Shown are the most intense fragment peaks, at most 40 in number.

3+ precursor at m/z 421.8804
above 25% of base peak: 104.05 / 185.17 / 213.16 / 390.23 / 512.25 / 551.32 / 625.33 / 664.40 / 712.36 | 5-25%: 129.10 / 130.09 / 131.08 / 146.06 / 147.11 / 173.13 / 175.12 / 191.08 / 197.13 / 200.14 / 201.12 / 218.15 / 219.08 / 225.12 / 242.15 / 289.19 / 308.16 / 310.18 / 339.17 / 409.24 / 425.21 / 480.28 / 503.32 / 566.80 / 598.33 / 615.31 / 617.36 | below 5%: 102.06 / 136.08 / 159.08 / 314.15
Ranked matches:
- MSAEDIEKVNK (0.99)
Modified residues: none
Chemical formula: C52H90N14O20S
Theoretical neutral mass: 1262.6177 Da
Mass error: +1.4 ppm
Cleavages seen: 5 of 10
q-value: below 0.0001
Protein's organism: Mus musculus
Order not fixed by the main ion series: A3-I6, E7-V9
Marked peaks: 147.11 = y1, 131.08 = y2 2+, 617.36 = y5, 566.80 = y10 2+, 219.08 = b2, 129.10 = y1-H2O, 130.09 = y1-NH3, 191.08 = a2, 102.06 = imm E, 104.05 = imm M

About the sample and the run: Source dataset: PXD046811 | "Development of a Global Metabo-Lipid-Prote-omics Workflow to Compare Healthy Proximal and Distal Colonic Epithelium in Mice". Origin (species): Mus musculus. Sample conditions: genotype: wild type; health: healthy. The protease here was trypsin. Measured on Q Exactive HF-X (HCD).